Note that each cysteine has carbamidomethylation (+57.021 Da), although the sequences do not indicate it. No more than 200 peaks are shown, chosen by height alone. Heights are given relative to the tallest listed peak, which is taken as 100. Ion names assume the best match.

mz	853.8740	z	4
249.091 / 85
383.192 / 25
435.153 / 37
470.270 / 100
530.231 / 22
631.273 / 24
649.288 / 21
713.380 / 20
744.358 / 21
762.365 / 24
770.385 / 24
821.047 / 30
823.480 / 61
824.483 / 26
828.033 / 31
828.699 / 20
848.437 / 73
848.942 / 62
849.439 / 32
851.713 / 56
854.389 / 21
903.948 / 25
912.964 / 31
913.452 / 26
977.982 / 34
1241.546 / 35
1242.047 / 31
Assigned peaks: b2 = 249.091, b4 = 435.153, y4 = 470.270, b5-H2O = 530.231, b6-H2O = 631.273, b6 = 649.288, b7-H2O = 744.358, b7 = 762.365, y13++ = 770.385, y7 = 823.480, y7 isotope = 824.483, y15++ = 848.437, y15++ isotope = 848.942, y15++ 2nd isotope = 849.439, y16-H2O++ = 903.948, y16++ = 912.964, y22-H3PO4++ = 1241.546, y22-H3PO4++ isotope = 1242.047
Call: TM(+15.99)ADLTIADS(+79.97)DNDEEGVDTNKEEPKQPPTR 90%
Modifications: oxidation on M2 and phosphorylation on S10
Chemical formula: C135H219N38O61PS
Monoisotopic mass: 3411.4661 Da
Precursor error: +0.2 ppm
Cleavages seen: 9 of 29
Species: Caenorhabditis elegans

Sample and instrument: This sample is of Caenorhabditis elegans origin. Proteolysis was carried out with trypsin. Run on Q Exactive HF, fragmented with HCD.